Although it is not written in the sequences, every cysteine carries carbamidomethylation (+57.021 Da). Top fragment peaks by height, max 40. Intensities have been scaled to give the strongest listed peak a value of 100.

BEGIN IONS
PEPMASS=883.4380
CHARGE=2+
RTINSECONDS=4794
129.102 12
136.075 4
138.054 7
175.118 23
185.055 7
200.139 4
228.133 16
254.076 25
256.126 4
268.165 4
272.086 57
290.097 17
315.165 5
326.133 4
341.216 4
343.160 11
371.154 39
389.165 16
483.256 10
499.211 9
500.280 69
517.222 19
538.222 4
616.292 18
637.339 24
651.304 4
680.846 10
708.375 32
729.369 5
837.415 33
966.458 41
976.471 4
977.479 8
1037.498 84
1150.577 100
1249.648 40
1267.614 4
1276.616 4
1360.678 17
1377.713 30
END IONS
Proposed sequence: DSSVQVLAEEAHPIDR, 99%
Precursor mass error: -1.6 ppm; Matched intensity: 88%; Bond coverage: 11 of 15; Residues the ladder does not order: D1-S3, P13-D15
Fragment ions: y1 +R 175.118; y4 +PID 500.280; y5 +H 637.339; y6 +A 708.375; y7 +E 837.415; y8 +E 966.458; y9 +A 1037.498; y10 +L 1150.577; y11 +V 1249.648; y12 +Q 1377.713; b3 +DSS 290.097; b4 +V 389.165; b5 +Q 517.222; b6 +V 616.292; b7 +L 729.369; y4-NH3 483.256; y12-NH3 1360.678; y12-NH3^2+ 680.846; b2-H2O 185.055; b3-H2O 272.086; b4-H2O 371.154; b5-H2O 499.211; internal-VQ-CO 200.139; internal-VQ 228.133; internal-SVQ 315.165; internal-QVL 341.216

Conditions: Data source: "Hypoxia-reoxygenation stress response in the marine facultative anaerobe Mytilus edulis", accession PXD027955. The sample is from Mytilus edulis. Digestion of the proteins employed trypsin. Instrument for these spectra: Q Exactive.